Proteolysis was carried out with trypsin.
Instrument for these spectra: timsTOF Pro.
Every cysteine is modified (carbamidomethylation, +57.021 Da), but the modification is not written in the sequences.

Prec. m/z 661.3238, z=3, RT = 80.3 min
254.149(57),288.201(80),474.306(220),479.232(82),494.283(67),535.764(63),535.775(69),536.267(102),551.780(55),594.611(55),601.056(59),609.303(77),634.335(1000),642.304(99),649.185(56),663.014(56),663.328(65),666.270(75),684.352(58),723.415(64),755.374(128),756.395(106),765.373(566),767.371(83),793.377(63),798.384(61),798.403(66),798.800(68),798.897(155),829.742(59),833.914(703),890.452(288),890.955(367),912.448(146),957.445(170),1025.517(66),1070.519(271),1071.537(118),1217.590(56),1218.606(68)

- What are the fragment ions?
  288.201	y2
474.306	y4
634.335	y5
765.373	y6
912.448	y7
1025.517	y8
798.403	y13²⁺
833.914	y14²⁺
890.452	y15²⁺
957.445	b9
479.232	b9²⁺
1070.519	b10
535.764	b10²⁺
1217.590	b11
609.303	b11²⁺
890.955	y15²⁺ M+1

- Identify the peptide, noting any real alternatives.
  SDIAGRPMELFMCSVLR, confident

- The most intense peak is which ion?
  Assignment for m/z 634.335: y5, i.e. the last 5 residues (CSVLR), charge 1+.